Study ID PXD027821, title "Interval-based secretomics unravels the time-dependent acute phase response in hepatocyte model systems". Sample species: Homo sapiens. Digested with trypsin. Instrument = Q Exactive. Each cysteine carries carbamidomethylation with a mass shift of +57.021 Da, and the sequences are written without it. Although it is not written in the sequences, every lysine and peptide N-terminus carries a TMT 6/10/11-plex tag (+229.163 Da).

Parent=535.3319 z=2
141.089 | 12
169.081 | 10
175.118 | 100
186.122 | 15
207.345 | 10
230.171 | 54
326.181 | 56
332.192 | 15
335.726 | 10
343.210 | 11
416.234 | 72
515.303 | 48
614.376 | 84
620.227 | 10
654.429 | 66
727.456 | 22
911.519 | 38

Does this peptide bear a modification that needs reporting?
No, nothing to report.

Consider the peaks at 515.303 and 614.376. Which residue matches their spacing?
For a gap of 99.073, the match is valine (V), with residue mass 99.068.

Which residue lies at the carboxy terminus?
R, arginine.

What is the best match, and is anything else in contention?
ADVVLPAR
Assignment confidence: high, 98%
Alternatives: none in contention

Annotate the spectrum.
175.118 y1, 614.376 b4, 416.234 b2, 654.429 y6, 326.181 y3-NH3, 230.171 intact tag, 515.303 b3, 727.456 b5, 343.210 y3

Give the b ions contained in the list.
b2, b3, b4 and b5.

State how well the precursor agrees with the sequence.
Taking 535.3320 as the calculated m/z, the error equals -0.2 ppm.

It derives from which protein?
Protein O-glucosyltransferase 2 (POGLUT2, Q6UW63), residues 41 to 48.

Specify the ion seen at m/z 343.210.
The signal at m/z 343.210 is annotated y3: the last 3 residues (PAR), charge 1+.